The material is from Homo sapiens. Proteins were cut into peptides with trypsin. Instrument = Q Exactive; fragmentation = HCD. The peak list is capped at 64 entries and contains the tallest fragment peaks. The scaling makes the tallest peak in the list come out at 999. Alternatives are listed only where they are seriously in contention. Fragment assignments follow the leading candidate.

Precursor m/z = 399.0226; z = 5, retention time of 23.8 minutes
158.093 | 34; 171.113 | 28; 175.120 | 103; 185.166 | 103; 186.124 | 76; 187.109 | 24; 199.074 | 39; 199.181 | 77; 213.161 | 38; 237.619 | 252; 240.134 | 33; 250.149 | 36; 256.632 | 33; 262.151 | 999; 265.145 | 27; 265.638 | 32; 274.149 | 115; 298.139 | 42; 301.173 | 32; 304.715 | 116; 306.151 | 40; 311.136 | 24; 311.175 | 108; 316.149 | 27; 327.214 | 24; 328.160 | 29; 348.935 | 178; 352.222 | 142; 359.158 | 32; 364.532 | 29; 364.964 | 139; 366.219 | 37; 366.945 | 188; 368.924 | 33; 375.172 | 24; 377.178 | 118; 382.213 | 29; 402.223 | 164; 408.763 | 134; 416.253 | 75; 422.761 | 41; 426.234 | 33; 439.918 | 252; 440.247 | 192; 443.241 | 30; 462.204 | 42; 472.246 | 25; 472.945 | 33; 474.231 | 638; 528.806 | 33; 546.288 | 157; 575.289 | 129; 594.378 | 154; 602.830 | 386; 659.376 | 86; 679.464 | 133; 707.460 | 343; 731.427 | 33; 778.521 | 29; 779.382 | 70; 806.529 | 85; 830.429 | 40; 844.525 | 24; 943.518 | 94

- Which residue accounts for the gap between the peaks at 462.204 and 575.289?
  The gap equals 113.085 and corresponds to leucine or isoleucine (L/I), which has a residue mass of 113.084.

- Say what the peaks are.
  262.151 y2; 474.231 y4; 602.830 y11 2+; 237.619 y4 2+; 439.918 y12 3+; 402.223 y11 3+; 546.288 y10 2+; 575.289 b5; 377.178 y3; 185.166 internal-LV-CO; 175.120 y1; 659.376 y12 2+; 779.382 y7; 462.204 b4; 298.139 internal-DSL-H2O; 306.151 y5 2+; 213.161 internal-LV; 158.093 y1-NH3; 472.945 y13 3+; 364.532 y10 3+; 171.113 internal-LG; 316.149 internal-DSL; 327.214 internal-LGR; 375.172 b3

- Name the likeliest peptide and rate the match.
  MKDSLVLLGRVPAHPDSR
Match confidence: 0.99

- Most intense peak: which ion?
  The peak at m/z 262.151 comes from y2, that is, the last 2 residues (SR), charge 1+.

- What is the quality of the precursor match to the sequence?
  The theoretical value, m/z 399.0229, yields a relative error of -0.8 ppm.

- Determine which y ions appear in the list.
  y1, y2, y3, y4, y5, y7, y10, y11, y12 and y13.

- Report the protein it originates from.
  Probable cytosolic iron-sulfur protein assembly protein CIAO1 (CIAO1, O76071), residues 1 to 18.